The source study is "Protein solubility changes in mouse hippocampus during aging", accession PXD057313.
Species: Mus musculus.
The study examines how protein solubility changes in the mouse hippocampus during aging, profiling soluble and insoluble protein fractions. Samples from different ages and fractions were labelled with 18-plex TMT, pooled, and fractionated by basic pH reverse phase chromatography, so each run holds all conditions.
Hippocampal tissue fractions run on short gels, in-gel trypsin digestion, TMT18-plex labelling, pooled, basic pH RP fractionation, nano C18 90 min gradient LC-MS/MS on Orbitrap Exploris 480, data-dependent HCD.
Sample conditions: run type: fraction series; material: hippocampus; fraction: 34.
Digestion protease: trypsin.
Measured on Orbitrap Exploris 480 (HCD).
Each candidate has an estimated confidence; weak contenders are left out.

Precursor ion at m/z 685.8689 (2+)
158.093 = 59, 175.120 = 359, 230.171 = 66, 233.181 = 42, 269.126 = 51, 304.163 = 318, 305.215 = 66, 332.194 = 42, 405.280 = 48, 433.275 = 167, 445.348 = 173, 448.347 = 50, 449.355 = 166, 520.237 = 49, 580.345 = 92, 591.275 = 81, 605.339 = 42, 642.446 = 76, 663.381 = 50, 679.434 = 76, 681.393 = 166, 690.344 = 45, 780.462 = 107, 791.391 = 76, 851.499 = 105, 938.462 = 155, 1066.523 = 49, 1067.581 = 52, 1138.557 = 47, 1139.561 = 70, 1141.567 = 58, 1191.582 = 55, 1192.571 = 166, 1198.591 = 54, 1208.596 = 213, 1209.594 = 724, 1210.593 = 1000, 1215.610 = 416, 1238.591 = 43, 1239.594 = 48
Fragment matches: 158.09 = y1-NH3 | 175.12 = y1 | 304.16 = y2 | 305.22 = tag ion | 405.28 = a1 | 433.28 = b1 | 520.24 = y4 | 580.35 = b2 | 591.28 = y5 | 663.38 = b3-H2O | 681.39 = b3 | 690.34 = y6 | 780.46 = b4 | 791.39 = y7 | 851.50 = b5 | 938.46 = y8 | 1067.58 = b7
Sequence: (tmtpro)-QFTVASEER [almost certain]
Modified residues: a TMTpro tag on the N-terminus; Formula: C53[13C]7H96N14[15N]2O20; Matched intensity: 35%; Bonds covered: 7 of 8; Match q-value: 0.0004; Protein: SEC14 domain and spectrin repeat-containing protein 1 (Sestd1, Q80UK0); Order not fixed by the main ion series: S6-E7